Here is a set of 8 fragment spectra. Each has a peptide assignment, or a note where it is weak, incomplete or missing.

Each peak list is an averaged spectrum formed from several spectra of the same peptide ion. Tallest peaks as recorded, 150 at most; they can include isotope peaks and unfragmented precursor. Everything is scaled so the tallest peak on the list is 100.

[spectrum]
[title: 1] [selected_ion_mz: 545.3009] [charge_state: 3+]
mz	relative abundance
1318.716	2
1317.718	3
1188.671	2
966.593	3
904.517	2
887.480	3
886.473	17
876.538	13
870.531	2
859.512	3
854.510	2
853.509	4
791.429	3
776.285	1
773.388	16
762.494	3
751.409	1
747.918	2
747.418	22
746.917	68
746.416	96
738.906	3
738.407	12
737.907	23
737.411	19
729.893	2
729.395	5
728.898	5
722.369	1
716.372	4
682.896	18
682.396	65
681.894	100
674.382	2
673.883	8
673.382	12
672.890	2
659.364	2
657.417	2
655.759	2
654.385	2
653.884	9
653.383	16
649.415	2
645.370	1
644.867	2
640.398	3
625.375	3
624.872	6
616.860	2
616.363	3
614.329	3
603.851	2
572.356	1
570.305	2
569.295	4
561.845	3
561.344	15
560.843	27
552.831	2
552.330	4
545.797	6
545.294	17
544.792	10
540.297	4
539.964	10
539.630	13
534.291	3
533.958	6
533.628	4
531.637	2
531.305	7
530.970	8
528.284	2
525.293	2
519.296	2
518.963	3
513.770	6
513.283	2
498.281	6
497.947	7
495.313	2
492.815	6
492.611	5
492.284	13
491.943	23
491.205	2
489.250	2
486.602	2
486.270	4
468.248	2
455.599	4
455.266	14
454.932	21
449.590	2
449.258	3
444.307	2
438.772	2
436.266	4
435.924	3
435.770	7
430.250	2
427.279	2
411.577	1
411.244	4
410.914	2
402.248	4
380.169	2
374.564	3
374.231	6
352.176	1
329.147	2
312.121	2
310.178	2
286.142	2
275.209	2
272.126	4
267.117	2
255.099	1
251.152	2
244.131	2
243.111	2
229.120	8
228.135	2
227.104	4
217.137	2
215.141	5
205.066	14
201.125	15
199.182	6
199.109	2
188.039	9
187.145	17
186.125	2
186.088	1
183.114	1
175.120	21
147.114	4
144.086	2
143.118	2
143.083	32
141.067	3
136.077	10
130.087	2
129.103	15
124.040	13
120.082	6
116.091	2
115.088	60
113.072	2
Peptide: [Carbamyl]-VEGGQHLNVNVLRR
Confidence: 99%
Calculated monoisotopic mass: 1632.8808 Da | Cleavages seen: 9 of 13 | Order not fixed by the main ion series: H6-L7, N8-V9, N10-V11, L12-R13
Peak annotations: 175.120 [y1]; 444.307 [y3]; 657.417 [y5]; 870.531 [y7]; 435.770 [y7^2]; 560.843 [y9^2]; 624.872 [y10^2]; 653.383 [y11^2]; 435.924 [y11^3]; 681.894 [y12^2]; 454.932 [y12^3]; 746.416 [y13^2]; 497.947 [y13^3]; 143.083 [b1]; 272.126 [b2]; 329.147 [b3]; 489.250 [b9^2]; 427.279 [y3-NH3]; 640.398 [y5-NH3]; 853.509 [y7-NH3]; 966.593 [y8-NH3]; 552.330 [y9-NH3^2]; 616.363 [y10-NH3^2]; 644.867 [y11-NH3^2]; 673.382 [y12-NH3^2]; 737.411 [y13-H2O^2]; 737.907 [y13-NH3^2]; 115.088 [a1]; 244.131 [a2]; 539.630 [p-NH3^3]; 186.088 [internal-GQ]; 228.135 [internal-LN]; 243.111 [internal-GGQ]; 251.152 [internal-HL]; 380.169 [internal-GGQH]; 116.091 [a1 iso1]; 144.086 [b1 iso1]; 436.266 [y11^3 iso1]; 455.266 [y12^3 iso1]; 455.599 [y12^3 iso2]; 498.281 [y13^3 iso1]; 539.964 [p-NH3^3 iso1]; 540.297 [p-NH3^3 iso2]; 552.831 [y9-NH3^2 iso1]; 561.344 [y9^2 iso1]; 561.845 [y9^2 iso2]; 616.860 [y10-NH3^2 iso1]; 625.375 [y10^2 iso1]; 645.370 [y11-NH3^2 iso1]; 653.884 [y11^2 iso1]; 654.385 [y11^2 iso2]; 673.883 [y12-NH3^2 iso1]; 674.382 [y12-NH3^2 iso2]; 682.396 [y12^2 iso1]; 682.896 [y12^2 iso2]; 738.407 [y13-NH3^2 iso1]; 738.906 [y13-NH3^2 iso2]; 746.917 [y13^2 iso1]; 747.418 [y13^2 iso2]; 747.918 [y13^2 iso3]; 854.510 [y7-NH3 iso1]

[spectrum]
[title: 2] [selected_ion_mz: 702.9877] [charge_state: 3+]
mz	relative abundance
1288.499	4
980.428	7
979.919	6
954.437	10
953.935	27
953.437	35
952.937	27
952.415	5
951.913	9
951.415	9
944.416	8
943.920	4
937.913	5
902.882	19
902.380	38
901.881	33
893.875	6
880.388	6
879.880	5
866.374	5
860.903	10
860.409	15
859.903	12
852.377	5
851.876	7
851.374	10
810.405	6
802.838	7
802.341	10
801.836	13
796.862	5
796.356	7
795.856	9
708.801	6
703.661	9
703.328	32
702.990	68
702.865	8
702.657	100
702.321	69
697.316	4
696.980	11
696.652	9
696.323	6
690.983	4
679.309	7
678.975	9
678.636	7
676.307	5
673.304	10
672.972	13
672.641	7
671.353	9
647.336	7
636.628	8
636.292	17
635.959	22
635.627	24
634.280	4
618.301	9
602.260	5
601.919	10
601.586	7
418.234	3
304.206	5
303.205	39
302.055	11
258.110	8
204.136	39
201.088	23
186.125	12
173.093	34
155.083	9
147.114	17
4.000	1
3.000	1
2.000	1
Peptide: AEGEKCPRCWHYTQDVGK
Confidence: 90%
Calculated monoisotopic mass: 2105.9411 Da | Cleavages seen: 9 of 17 | Order not fixed by the main ion series: E4-H11, T13-Q14
Peak annotations: 147.114 [y1]; 204.136 [y2]; 303.205 [y3]; 418.234 [y4]; 647.336 [y6]; 810.405 [y7]; 636.292 [y16^3]; 679.309 [y17^3]; 201.088 [b2]; 258.110 [b3]; 186.125 [y2-H2O]; 893.875 [b15-H2O^2]; 173.093 [a2]; 702.990 [p^3]; 304.206 [y3 iso1]; 636.628 [y16^3 iso1]; 703.328 [p^3 iso1]; 703.661 [p^3 iso2]

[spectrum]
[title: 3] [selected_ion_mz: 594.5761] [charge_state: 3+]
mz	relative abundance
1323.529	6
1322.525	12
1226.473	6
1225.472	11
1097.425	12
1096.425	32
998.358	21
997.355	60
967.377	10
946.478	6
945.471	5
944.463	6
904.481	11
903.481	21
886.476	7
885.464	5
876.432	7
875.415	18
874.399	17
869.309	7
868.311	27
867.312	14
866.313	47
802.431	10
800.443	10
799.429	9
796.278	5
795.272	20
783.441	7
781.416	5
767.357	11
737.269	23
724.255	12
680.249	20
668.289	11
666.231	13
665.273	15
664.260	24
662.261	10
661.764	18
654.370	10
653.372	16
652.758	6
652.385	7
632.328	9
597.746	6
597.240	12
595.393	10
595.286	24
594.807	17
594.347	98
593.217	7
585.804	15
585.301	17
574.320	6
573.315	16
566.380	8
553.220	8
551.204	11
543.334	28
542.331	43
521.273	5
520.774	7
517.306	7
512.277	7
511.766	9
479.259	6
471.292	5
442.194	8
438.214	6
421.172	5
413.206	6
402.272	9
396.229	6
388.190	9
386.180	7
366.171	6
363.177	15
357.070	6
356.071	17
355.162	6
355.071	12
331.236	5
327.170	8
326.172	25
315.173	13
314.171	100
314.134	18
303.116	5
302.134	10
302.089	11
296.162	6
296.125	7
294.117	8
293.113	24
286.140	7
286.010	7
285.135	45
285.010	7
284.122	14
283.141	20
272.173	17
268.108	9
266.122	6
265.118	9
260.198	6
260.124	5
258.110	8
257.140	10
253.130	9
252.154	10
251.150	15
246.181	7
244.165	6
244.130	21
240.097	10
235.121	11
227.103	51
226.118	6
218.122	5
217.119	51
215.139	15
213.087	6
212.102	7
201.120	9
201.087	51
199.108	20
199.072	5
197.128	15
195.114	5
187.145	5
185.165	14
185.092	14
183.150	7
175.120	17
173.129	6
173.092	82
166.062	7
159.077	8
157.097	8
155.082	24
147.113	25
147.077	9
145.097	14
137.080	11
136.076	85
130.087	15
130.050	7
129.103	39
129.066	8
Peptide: AETASPEVMADC[Glutathione]PR
Confidence: 99%
Calculated monoisotopic mass: 1780.7066 Da | Cleavages seen: 11 of 13 | Order not fixed by the main ion series: A1-E2, A4-S5
Peak annotations: 175.120 [y1]; 272.173 [y2]; 680.249 [y3]; 795.272 [y4]; 866.313 [y5]; 997.355 [y6]; 1096.425 [y7]; 1225.472 [y8]; 1322.525 [y9]; 661.764 [y9^2]; 201.087 [b2]; 302.134 [b3]; 652.758 [y9-H2O^2]; 284.122 [b3-H2O]; 355.162 [b4-H2O]; 442.194 [b5-H2O]; 668.289 [b7-H2O]; 767.357 [b8-H2O]; 173.092 [a2]; 260.124 [internal-TAS]; 296.125 [internal-SPE-H2O]; 314.134 [internal-SPE]; 326.172 [internal-PEV]; 413.206 [internal-SPEV]; 327.170 [internal-PEV iso1]; 662.261 [y9^2 iso1]; 796.278 [y4 iso1]; 867.312 [y5 iso1]; 998.358 [y6 iso1]; 1097.425 [y7 iso1]; 1226.473 [y8 iso1]; 1323.529 [y9 iso1]

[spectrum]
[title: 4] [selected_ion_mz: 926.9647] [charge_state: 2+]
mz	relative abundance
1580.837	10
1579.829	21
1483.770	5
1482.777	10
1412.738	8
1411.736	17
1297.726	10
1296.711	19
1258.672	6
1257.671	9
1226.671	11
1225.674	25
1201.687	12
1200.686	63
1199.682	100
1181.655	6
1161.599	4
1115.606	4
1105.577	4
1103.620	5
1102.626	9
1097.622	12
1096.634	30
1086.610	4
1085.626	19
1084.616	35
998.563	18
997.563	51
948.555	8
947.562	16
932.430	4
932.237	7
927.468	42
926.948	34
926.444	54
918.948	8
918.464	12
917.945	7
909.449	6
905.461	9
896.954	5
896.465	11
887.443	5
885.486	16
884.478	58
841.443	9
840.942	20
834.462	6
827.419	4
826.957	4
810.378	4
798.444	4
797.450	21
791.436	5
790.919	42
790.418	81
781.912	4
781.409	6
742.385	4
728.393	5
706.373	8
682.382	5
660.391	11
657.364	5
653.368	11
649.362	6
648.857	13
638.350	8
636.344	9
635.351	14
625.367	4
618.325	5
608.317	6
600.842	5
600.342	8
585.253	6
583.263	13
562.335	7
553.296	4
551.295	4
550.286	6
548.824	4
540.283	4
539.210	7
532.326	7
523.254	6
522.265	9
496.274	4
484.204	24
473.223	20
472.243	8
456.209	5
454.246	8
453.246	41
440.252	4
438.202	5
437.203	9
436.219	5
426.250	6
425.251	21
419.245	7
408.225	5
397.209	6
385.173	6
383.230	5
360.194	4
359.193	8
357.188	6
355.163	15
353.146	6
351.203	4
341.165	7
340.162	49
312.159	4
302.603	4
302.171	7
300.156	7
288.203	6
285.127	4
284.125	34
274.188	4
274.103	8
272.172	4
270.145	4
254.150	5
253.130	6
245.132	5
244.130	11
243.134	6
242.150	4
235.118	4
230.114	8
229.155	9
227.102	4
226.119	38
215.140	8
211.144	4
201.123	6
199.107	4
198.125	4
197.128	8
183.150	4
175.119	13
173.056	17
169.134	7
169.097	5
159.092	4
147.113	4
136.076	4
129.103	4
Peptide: [Carbamyl]-ETPADAEVISHQLMLR
Confidence: 99%
Calculated monoisotopic mass: 1851.9149 Da | Cleavages seen: 15 of 15 | Order not fixed by the main ion series: none
Peak annotations: 175.119 [y1]; 288.203 [y2]; 419.245 [y3]; 532.326 [y4]; 660.391 [y5]; 797.450 [y6]; 884.478 [y7]; 997.563 [y8]; 1096.634 [y9]; 548.824 [y9^2]; 1225.674 [y10]; 1296.711 [y11]; 648.857 [y11^2]; 1411.736 [y12]; 706.373 [y12^2]; 1482.777 [y13]; 1579.829 [y14]; 790.418 [y14^2]; 840.942 [y15^2]; 173.056 [b1]; 274.103 [b2]; 781.409 [y14-H2O^2]; 353.146 [b3-H2O]; 539.210 [b5-H2O]; 270.145 [internal-TPA]; 284.125 [internal-PAD]; 300.156 [internal-AEV]; 355.163 [internal-PADA]; 385.173 [internal-TPAD]; 484.204 [internal-PADAE]; 285.127 [internal-PAD iso1]; 649.362 [y11^2 iso1]; 781.912 [y14-H2O^2 iso1]; 790.919 [y14^2 iso1]; 798.444 [y6 iso1]; 841.443 [y15^2 iso1]; 885.486 [y7 iso1]; 998.563 [y8 iso1]; 1097.622 [y9 iso1]; 1226.671 [y10 iso1]; 1297.726 [y11 iso1]; 1412.738 [y12 iso1]; 1483.770 [y13 iso1]; 1580.837 [y14 iso1]

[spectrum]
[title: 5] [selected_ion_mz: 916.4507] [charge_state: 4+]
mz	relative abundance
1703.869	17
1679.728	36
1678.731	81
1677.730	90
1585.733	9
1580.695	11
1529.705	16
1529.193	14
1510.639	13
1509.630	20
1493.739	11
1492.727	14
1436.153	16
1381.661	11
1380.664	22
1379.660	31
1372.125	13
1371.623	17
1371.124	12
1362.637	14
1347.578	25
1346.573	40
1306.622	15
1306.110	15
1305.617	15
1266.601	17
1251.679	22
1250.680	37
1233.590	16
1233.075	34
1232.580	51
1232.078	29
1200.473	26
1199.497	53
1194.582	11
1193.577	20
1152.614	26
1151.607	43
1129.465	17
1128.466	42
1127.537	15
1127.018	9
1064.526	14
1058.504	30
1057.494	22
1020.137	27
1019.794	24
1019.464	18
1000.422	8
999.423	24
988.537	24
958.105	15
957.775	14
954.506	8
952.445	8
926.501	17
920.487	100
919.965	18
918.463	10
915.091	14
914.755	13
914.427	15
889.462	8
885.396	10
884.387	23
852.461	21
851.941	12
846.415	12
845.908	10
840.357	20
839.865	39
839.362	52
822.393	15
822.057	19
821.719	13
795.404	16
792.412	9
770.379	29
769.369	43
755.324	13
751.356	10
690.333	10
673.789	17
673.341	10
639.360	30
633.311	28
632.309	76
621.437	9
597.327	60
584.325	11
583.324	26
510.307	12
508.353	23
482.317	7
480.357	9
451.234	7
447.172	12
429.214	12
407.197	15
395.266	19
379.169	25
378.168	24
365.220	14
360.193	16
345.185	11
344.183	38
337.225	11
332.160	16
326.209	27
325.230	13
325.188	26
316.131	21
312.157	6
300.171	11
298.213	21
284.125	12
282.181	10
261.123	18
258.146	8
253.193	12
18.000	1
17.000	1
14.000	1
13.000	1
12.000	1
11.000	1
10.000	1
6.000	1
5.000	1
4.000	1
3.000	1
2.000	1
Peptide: LLPLLWE[Carbamidomethyl]MFPNHPNLLPAYFAEDDHPQMEK
Confidence: 60%
Alternatives: LLPLLWEM[Carbamidomethyl]FPNHPNLLPAYFAEDDHPQMEK - 25%; [Carbamidomethyl]-LLPLLWEMFPNHPNLLPAYFAEDDHPQMEK - 10%
Too few site-determining ions to place the modification firmly.
Peak annotations under the best match: 407.197 [y3]; 632.309 [y5]; 769.369 [y6]; 884.387 [y7]; 999.423 [y8]; 1128.466 [y9]; 1199.497 [y10]; 1346.573 [y11]; 673.789 [y11^2]; 1509.630 [y12]; 755.324 [y12^2]; 1580.695 [y13]; 1677.730 [y14]; 839.362 [y14^2]; 952.445 [y16^2]; 751.356 [y19^3]; 1232.078 [y21^2]; 821.719 [y21^3]; 1305.617 [y22^2]; 1371.124 [y23^2]; 914.427 [y23^3]; 258.146 [y2-H2O]; 1362.637 [y23-NH3^2]; 282.181 [internal-LPA]; 325.188 [internal-PNL]; 332.160 [internal-PAY]; 395.266 [internal-LLPA]; 510.307 [internal-PLLW]; 673.341 [internal-PNHPNL]; 633.311 [y5 iso1]; 770.379 [y6 iso1]; 822.057 [y21^3 iso1]; 822.393 [y21^3 iso2]; 839.865 [y14^2 iso1]; 840.357 [y14^2 iso2]; 885.396 [y7 iso1]; 914.755 [y23^3 iso1]; 915.091 [y23^3 iso2]; 1000.422 [y8 iso1]; 1129.465 [y9 iso1]; 1232.580 [y21^2 iso1]; 1233.075 [y21^2 iso2]; 1233.590 [y21^2 iso3]; 1306.110 [y22^2 iso1]; 1306.622 [y22^2 iso2]; 1347.578 [y11 iso1]; 1371.623 [y23^2 iso1]; 1372.125 [y23^2 iso2]; 1510.639 [y12 iso1]; 1678.731 [y14 iso1]; 1679.728 [y14 iso2]

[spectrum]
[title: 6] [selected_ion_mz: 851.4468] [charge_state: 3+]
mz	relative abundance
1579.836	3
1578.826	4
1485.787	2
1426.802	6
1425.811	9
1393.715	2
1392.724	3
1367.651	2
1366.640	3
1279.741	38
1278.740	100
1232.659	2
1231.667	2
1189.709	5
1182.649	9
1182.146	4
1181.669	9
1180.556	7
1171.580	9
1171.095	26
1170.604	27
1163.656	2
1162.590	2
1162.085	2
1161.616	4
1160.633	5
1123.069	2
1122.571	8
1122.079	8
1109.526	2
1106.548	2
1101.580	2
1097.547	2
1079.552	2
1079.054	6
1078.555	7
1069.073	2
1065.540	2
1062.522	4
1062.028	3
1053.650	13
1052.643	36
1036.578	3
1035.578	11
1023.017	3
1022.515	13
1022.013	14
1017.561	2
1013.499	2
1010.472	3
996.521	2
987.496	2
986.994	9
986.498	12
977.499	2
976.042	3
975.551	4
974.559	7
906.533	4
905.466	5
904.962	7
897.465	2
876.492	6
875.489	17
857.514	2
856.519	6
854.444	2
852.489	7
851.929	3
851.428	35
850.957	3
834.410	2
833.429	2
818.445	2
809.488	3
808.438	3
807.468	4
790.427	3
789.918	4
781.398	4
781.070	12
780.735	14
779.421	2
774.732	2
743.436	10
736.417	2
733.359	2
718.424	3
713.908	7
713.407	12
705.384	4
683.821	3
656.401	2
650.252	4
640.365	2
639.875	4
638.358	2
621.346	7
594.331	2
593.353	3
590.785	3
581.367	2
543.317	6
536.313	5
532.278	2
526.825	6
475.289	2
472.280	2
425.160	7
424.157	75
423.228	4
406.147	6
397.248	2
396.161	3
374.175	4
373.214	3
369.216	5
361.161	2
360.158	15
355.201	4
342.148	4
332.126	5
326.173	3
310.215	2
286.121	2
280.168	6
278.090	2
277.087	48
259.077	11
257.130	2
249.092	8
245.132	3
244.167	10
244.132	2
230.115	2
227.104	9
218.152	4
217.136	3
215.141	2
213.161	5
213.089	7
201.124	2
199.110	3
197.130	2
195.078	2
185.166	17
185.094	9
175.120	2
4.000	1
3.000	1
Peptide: VIPSIAYTEPEVAWVGLTEKEAK, carrying a sodium ion in place of a proton (+21.982 Da) at an undetermined site
Confidence: 99%
Peak annotations: 218.152 [y2]; 475.289 [y4]; 705.384 [y6]; 875.489 [y8]; 974.559 [y9]; 1160.633 [y10]; 1231.667 [y11]; 789.918 [y14^2]; 854.444 [y15^2]; 904.962 [y16^2]; 986.498 [y17^2]; 1022.013 [y18^2]; 1078.555 [y19^2]; 1122.079 [y20^2]; 1170.604 [y21^2]; 780.735 [y21^3]; 213.161 [b2]; 310.215 [b3]; 397.248 [b4]; 581.367 [b6]; 1392.724 [b13]; 201.124 [y2-NH3]; 977.499 [y17-H2O^2]; 1013.499 [y18-NH3^2]; 1162.085 [y21-NH3^2]; 185.166 [a2]; 369.216 [internal-PSIA]; 472.280 [internal-LTEK]; 532.278 [internal-PSIAY]; 781.070 [y21^3 iso1]; 781.398 [y21^3 iso2]; 790.427 [y14^2 iso1]; 876.492 [y8 iso1]; 905.466 [y16^2 iso1]; 975.551 [y9 iso1]; 986.994 [y17^2 iso1]; 987.496 [y17^2 iso2]; 1022.515 [y18^2 iso1]; 1023.017 [y18^2 iso2]; 1079.054 [y19^2 iso1]; 1079.552 [y19^2 iso2]; 1122.571 [y20^2 iso1]; 1123.069 [y20^2 iso2]; 1162.590 [y21-NH3^2 iso1]; 1171.095 [y21^2 iso1]; 1171.580 [y21^2 iso2]; 1232.659 [y11 iso1]; 1393.715 [b13 iso1]

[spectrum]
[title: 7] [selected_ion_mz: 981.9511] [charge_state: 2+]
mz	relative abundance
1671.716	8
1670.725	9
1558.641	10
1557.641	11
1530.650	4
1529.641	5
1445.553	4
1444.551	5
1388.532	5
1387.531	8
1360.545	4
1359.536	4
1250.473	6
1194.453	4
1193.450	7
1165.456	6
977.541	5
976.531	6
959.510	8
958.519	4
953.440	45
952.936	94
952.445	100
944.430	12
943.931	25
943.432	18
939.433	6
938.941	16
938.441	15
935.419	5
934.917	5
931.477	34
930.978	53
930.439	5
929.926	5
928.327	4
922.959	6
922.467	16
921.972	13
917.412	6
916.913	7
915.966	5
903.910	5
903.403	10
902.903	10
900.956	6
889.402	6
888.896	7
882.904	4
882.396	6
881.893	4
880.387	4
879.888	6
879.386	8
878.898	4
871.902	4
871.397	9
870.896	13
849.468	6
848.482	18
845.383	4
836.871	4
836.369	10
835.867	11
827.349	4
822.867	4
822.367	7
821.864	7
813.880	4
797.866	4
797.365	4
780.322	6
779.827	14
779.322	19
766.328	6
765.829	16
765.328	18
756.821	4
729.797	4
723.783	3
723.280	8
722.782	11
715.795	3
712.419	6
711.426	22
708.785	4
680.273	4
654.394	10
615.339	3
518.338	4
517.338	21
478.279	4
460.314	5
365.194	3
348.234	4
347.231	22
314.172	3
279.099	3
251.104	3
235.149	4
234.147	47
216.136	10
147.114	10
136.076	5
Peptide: AC[Carbamidomethyl]GAVDYFCQHGHGLISK
Confidence: 99%
Calculated monoisotopic mass: 1961.8876 Da | Cleavages seen: 9 of 17 | Order not fixed by the main ion series: A1-C9
Peak annotations: 147.114 [y1]; 234.147 [y2]; 347.231 [y3]; 460.314 [y4]; 517.338 [y5]; 654.394 [y6]; 711.426 [y7]; 848.482 [y8]; 976.531 [y9]; 216.136 [y2-H2O]; 958.519 [y9-H2O]; 959.510 [y9-NH3]; 365.194 [internal-GHGL]; 136.076 [Y immonium]; 235.149 [y2 iso1]; 348.234 [y3 iso1]; 518.338 [y5 iso1]; 712.419 [y7 iso1]; 977.541 [y9 iso1]

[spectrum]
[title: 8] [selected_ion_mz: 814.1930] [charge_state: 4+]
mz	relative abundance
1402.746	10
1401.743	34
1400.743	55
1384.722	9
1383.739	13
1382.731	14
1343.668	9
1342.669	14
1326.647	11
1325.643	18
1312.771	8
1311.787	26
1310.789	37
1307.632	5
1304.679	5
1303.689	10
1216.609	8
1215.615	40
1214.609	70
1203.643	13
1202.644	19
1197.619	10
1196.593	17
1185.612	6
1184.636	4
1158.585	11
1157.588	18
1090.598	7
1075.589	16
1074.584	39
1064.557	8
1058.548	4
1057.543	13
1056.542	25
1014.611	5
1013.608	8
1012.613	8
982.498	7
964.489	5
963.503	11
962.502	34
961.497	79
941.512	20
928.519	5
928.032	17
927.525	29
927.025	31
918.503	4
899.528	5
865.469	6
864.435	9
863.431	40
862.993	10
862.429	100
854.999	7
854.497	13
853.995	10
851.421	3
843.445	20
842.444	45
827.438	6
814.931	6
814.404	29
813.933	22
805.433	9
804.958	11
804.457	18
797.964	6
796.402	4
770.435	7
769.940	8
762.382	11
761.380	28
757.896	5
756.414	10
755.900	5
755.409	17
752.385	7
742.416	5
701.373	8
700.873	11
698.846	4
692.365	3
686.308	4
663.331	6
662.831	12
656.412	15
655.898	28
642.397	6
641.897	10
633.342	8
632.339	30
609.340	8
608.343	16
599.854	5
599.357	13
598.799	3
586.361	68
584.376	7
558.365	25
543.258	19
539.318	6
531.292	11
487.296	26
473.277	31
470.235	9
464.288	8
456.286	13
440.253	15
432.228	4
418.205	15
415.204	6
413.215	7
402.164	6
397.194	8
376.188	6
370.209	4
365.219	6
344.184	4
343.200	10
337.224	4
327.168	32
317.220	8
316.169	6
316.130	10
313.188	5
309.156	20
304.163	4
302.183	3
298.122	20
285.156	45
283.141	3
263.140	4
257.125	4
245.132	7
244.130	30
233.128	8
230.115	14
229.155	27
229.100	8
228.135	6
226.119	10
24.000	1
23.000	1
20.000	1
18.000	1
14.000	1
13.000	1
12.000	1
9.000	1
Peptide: KVDIKPFAIQGLPMSVQ[Deamidated]PTQLVTETLNER
Confidence: 99%
Calculated monoisotopic mass: 3252.7428 Da | Cleavages seen: 20 of 28 | Order not fixed by the main ion series: K1-D3, P6-A8, Q10-G11, P13-M14, S15-V16, E28-R29
Peak annotations: 304.163 [y2]; 418.205 [y3]; 531.292 [y4]; 632.339 [y5]; 761.380 [y6]; 862.429 [y7]; 961.497 [y8]; 1074.584 [y9]; 1202.644 [y10]; 1303.689 [y11]; 1400.743 [y12]; 700.873 [y12^2]; 343.200 [b3]; 456.286 [b4]; 584.376 [b5]; 899.528 [b8]; 1012.613 [b9]; 599.357 [b11^2]; 1310.789 [b12]; 655.898 [b12^2]; 769.940 [b14^2]; 862.993 [b16^2]; 1090.598 [b20^2]; 1184.636 [y10-H2O]; 1185.612 [y10-NH3]; 1382.731 [y12-H2O]; 692.365 [y12-NH3^2]; 804.457 [b15-H2O^2]; 853.995 [b16-H2O^2]; 918.503 [b17-H2O^2]; 228.135 [internal-LN]; 229.100 [internal-PM]; 230.115 [internal-TQ]; 245.132 [internal-PF]; 298.122 [internal-PMS-H2O]; 309.156 [internal-PTQ-H2O]; 313.188 [internal-AIQ]; 316.130 [internal-PMS]; 316.169 [internal-PFA]; 327.168 [internal-PTQ]; 344.184 [internal-ETL]; 370.209 [internal-AIQG]; 415.204 [internal-PMSV]; 440.253 [internal-PTQL]; 539.318 [internal-PTQLV]; 599.854 [b11^2 iso1]; 633.342 [y5 iso1]; 701.373 [y12^2 iso1]; 762.382 [y6 iso1]; 770.435 [b14^2 iso1]; 804.958 [b15-H2O^2 iso1]; 854.497 [b16-H2O^2 iso1]; 854.999 [b16-H2O^2 iso2]; 863.431 [y7 iso1]; 864.435 [y7 iso2]; 962.502 [y8 iso1]; 963.503 [y8 iso2]; 1013.608 [b9 iso1]; 1014.611 [b9 iso2]; 1075.589 [y9 iso1]; 1203.643 [y10 iso1]; 1304.679 [y11 iso1]; 1311.787 [b12 iso1]; 1312.771 [b12 iso2]; 1383.739 [y12-H2O iso1]; 1384.722 [y12-H2O iso2]; 1401.743 [y12 iso1]; 1402.746 [y12 iso2]

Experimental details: Sample origin: Escherichia coli. MS2 fragmentation method: HCD.